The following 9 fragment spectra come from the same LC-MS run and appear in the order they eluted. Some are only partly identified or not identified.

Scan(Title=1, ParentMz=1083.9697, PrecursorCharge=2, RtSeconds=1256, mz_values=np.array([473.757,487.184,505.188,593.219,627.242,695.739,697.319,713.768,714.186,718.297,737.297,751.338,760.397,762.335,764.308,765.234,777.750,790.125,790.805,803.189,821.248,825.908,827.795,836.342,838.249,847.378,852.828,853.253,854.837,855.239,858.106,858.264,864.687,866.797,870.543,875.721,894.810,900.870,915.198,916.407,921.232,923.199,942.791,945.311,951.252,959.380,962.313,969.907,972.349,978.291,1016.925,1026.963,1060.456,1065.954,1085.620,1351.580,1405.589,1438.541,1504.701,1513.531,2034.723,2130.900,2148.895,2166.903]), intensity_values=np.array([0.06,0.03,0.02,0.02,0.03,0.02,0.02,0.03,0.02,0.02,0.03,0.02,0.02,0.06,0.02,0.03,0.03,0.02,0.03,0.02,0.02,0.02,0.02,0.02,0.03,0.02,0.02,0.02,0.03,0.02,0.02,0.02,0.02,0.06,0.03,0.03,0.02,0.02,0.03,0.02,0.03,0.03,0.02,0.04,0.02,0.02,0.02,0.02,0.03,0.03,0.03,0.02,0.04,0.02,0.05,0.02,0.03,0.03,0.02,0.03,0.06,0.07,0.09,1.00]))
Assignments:
- y(8), 916.407
- y(10) +GS, 1060.456
- y(14), 1405.589
- y(19)^2, 969.907
- b(4), 505.188
- b(7) +SAV, 762.335
- b(4)-H2O, 487.184
- prec, 2166.903
Top candidate: EVM[+15.9949]ESAVGNSSGSGQNEESPR, good

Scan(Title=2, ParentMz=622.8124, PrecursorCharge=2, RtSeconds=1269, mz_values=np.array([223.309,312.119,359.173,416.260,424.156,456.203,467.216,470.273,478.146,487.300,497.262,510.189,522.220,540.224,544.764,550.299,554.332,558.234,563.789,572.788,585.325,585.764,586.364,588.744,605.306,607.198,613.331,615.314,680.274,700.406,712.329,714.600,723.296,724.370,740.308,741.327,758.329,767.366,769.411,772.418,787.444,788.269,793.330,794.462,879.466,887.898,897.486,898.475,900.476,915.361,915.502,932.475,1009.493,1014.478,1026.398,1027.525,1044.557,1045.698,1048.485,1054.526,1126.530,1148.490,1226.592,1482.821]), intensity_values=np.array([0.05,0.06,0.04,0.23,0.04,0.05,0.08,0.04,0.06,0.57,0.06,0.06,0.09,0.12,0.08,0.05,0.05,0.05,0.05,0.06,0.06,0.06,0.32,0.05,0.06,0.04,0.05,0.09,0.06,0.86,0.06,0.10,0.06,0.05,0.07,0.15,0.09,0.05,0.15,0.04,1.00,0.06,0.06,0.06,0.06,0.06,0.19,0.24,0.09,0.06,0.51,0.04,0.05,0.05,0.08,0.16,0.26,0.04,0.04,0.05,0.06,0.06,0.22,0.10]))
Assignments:
- y(3) +LQR, 416.260
- y(4) +A, 487.300
- y(5) +V, 586.364
- y(6) +N, 700.406
- y(7) +S, 787.444
- y(8) +Q, 915.502
- y(9) +E, 1044.557
- b(7), 758.329
- y(4)-NH3, 470.273
- y(8)-H2O, 897.486
- y(8)-NH3, 898.475
- y(9)-NH3, 1027.525
- b(3)-H2O, 312.119
- b(7)-H2O, 740.308
Top candidate: EAEQSNVALQR, firm

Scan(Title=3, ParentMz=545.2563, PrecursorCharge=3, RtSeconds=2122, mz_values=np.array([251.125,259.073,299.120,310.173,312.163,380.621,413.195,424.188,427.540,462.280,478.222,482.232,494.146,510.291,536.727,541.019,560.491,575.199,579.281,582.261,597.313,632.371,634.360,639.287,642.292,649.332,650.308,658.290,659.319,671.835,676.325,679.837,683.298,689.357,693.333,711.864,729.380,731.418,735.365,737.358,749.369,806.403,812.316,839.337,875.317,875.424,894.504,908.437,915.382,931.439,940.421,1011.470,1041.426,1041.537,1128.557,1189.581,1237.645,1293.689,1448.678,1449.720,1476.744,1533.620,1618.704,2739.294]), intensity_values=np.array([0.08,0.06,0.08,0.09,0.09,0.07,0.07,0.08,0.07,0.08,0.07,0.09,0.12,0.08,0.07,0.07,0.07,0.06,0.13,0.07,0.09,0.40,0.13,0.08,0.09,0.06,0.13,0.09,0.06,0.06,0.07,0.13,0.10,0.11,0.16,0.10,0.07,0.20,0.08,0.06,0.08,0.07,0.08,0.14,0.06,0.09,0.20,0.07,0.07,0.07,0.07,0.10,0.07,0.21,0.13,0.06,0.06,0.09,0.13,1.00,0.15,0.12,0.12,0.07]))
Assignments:
- y(5), 632.371
- y(7) +YV, 894.504
- y(8) +M[+15.9949], 1041.537
- y(9) +S, 1128.557
- y(12)-NH3^2, 735.365
- b(2)-H2O, 259.073
Top candidate: M[+15.9949]ETQSM[+15.9949]YVSELKR, good

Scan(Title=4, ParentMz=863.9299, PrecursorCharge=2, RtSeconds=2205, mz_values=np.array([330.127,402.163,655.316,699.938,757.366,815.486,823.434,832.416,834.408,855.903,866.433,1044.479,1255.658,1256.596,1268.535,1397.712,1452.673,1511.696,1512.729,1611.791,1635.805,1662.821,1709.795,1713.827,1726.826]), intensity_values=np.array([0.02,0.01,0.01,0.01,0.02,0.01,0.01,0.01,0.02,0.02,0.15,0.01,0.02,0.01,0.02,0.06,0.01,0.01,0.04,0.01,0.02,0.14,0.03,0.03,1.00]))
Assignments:
- y(7), 815.486
- y(12), 1397.712
- y(13) +D, 1512.729
- y(14) +V, 1611.791
- b(3) +DVD, 330.127
- b(11), 1268.535
- prec, 1726.826
Top candidate: DVDSAYM[+15.9949]NKVELQAK, good

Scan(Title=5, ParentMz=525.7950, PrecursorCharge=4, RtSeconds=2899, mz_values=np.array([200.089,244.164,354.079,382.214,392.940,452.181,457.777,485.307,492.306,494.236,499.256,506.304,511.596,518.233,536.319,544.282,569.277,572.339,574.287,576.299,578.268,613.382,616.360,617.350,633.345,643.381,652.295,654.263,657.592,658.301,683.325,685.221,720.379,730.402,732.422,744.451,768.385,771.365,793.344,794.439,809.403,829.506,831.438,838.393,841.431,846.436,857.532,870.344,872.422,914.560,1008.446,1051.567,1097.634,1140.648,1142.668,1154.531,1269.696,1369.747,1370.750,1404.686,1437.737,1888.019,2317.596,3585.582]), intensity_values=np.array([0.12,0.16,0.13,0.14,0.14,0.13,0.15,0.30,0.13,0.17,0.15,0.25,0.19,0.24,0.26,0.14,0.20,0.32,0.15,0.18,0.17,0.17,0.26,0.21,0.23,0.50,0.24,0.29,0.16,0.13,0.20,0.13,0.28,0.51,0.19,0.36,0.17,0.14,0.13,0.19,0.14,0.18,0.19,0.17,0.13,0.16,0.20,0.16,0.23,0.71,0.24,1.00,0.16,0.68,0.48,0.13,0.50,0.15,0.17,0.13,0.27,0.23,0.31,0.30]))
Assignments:
- y(2) +PK, 244.164
- y(5) +AGL, 485.307
- y(6) +S, 572.339
- y(7) +A, 643.381
- y(8) +S, 730.402
- b(7), 744.451
- b(8) +L, 857.532
- b(9) +G, 914.560
- b(9)^2, 457.777
- b(10)^2 +P, 506.304
- b(11) +E, 1140.648
- b(12) +E, 1269.696
- b(13) +T, 1370.750
- b(14)-H2O^2, 720.379
Top candidate: KPRPPPALGPEETSASAGLPK, firm

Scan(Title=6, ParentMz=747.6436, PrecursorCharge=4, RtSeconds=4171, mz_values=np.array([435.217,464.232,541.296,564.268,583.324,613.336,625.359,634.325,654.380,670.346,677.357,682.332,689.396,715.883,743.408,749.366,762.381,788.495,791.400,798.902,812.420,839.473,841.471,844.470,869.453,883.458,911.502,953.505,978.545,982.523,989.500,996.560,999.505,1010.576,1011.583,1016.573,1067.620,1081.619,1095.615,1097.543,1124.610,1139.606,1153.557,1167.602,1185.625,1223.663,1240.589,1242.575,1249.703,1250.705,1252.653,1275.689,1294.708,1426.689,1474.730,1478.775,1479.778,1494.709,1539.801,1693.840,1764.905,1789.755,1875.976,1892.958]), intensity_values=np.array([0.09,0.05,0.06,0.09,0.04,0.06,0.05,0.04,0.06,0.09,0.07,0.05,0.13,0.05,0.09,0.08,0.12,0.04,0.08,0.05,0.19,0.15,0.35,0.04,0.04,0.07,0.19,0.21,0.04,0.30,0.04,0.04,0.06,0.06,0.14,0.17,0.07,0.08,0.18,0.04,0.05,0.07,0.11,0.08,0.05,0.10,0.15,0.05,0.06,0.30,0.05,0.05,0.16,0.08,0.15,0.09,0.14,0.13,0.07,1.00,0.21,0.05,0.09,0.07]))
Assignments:
- y(5), 435.217
- y(6) +E, 564.268
- y(7) +L, 677.357
- y(10) +QGH, 999.505
- y(12) +GP, 1153.557
- y(13) +S, 1240.589
- y(14)^2 +V, 670.346
- y(15) +S, 1426.689
- y(16) +L, 1539.801
- y(17)^2 +G, 798.902
- y(18) +P, 1693.840
- y(19) +A, 1764.905
- y(20) +Q, 1892.958
- b(9), 812.420
- b(11) +IG, 982.523
- b(12) +L, 1095.615
- b(13) +Q, 1223.663
- b(14) +A, 1294.708
- b(16)-H2O^2, 715.883
- a(12), 1067.620
- int PGLSVS, 541.296
Top candidate: VEGGVKGGQIGLQAPGLSVSGPQGHLESGSGK, good

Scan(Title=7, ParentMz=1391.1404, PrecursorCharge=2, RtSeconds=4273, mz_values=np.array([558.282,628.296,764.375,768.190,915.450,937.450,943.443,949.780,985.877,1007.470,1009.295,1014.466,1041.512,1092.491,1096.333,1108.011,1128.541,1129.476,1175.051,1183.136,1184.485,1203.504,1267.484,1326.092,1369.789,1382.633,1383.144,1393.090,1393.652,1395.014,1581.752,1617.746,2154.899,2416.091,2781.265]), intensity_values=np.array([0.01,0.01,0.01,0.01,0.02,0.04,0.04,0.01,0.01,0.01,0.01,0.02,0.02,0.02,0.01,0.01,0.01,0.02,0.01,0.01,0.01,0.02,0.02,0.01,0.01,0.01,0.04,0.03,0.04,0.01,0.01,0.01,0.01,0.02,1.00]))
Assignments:
- y(9), 937.450
- y(13), 1393.652
- y(15) +TS, 1581.752
- b(9), 943.443
- b(10) +A, 1014.466
- y(5)-NH3, 558.282
- prec-NH3^2, 1382.633
- prec-NH3^2 M+1, 1383.144
Top candidate: TDVIQGDDVADATSEVEVSSTSETTPK, tentative

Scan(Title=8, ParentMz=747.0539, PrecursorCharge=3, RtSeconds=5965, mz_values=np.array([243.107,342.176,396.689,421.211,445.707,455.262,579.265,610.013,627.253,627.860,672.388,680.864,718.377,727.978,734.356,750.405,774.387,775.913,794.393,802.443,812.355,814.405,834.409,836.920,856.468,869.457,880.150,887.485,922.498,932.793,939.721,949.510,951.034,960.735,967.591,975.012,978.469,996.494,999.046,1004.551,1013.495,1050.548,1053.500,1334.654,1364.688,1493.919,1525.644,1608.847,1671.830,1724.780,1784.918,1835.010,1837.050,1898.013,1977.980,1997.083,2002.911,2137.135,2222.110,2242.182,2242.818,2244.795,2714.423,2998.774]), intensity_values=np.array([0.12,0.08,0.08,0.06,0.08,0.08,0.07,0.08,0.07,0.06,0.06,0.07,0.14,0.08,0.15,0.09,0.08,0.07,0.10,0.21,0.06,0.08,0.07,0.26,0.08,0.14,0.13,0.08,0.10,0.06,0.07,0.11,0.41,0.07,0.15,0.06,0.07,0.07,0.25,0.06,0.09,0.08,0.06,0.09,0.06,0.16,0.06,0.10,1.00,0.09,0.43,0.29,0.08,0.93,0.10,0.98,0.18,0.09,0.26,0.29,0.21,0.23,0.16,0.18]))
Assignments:
- y(14), 1671.830
- y(15) +I, 1784.918
- y(16) +I, 1898.013
- y(16)^2, 949.510
- y(17) +V, 1997.083
- y(17)^2, 999.046
- b(2) +NQ, 243.107
- b(3) +V, 342.176
- b(4) +I, 455.262
Top candidate: NQVIIPLVLSPDRDEDLM[+15.9949]R, tentative

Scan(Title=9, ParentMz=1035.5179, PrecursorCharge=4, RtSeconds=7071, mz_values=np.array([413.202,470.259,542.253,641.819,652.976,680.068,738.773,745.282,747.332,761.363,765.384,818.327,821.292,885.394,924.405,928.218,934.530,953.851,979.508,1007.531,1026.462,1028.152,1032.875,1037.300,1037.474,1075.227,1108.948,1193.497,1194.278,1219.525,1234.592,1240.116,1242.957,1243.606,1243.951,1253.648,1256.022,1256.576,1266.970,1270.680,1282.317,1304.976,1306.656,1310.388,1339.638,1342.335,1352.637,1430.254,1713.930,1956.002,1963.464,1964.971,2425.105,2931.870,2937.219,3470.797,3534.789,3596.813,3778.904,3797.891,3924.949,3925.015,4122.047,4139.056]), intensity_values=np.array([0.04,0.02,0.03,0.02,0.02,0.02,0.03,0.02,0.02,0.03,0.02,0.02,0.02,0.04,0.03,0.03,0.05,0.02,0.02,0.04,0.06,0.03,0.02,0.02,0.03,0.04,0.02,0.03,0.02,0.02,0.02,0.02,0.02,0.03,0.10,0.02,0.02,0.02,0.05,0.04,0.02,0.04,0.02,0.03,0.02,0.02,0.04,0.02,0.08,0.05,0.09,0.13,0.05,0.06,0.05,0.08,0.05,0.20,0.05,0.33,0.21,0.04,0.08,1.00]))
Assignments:
- y(8), 934.530
- y(16), 1713.930
- y(27)^2, 1430.254
- y(27)^3, 953.851
- y(34)^3, 1242.957
- y(35) +A, 3797.891
- y(36)^2 +Q, 1963.464
- y(37)^3 +V, 1342.335
- b(5), 542.253
- b(7) +EM[+15.9949], 818.327
- b(10) +VEF, 1193.497
- b(19)-H2O^2, 1026.462
- prec, 4139.056
Top candidate: NVQAEEM[+15.9949]VEFSSGLKGM[+15.9949]SLNLEPDNVGVVVFGNDKLIK, good

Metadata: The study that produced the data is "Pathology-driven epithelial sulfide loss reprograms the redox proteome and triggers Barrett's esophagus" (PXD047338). Origin (species): Homo sapiens. Recorded for this sample: material: esophageal biopsy. Proteolysis: trypsin. Measured on timsTOF Pro 2.